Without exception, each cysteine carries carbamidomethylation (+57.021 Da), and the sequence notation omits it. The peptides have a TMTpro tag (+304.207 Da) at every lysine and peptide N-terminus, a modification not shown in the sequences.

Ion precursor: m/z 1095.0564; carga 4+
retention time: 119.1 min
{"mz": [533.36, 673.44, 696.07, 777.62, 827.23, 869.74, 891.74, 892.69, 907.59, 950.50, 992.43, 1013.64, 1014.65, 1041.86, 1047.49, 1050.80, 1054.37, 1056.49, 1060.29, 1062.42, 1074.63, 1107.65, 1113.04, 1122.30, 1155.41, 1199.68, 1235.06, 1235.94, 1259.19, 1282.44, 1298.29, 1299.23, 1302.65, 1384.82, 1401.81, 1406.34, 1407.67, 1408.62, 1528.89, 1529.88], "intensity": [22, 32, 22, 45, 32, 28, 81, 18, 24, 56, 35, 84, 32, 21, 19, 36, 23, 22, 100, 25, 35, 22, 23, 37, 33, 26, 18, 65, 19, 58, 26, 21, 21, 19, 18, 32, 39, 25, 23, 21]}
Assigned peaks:
- 673.44: y6
- 1013.64: y9
- 1199.68: y10
- 1384.82: y12
- 1528.89: y14
- 1298.29: y23^2
- 1282.44: y31^3
- 533.36: b2
- 696.07: b7^2
- 777.62: b8^2
- 827.23: b9^2
- 891.74: b10^2
- 1056.49: b13^2
- 1155.41: b15^2
- 869.74: b17^3
- 907.59: b18^3
- 950.50: b19^3
- 1060.29: b23^3
- 1122.30: b24^3
- 1259.19: b28^3
- 1401.81: b32^3
- 1014.65: y9 13C
- 1529.88: y14 13C
Assignment: LDKPCPAYVEPMTVVCHLEGSGQWPQDAEAVQR isolated at M+1
P(correct): 0.90
Elemental formula: C179[13C]14H301N47[15N]4O58S3
Bonds covered: 16 of 32
From protein: Nucleolar protein 6 (NOL6, Q9H6R4)
Residues: 724-756
Taxon: Homo sapiens
Order not fixed by the main ion series: L1-D2, K3-A7, P11-T13, C16-H17, G20-S21, G22-Q23, P25-D27, E29-Q32

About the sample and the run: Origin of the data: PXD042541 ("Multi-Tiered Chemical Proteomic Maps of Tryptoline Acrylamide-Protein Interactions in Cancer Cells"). organism=Homo sapiens. The sample: strain: Ramos; material: cells. The digestion used trypsin. Fragmentation: CID. Fragment masses are of low resolution, good to about 0.5 m/z.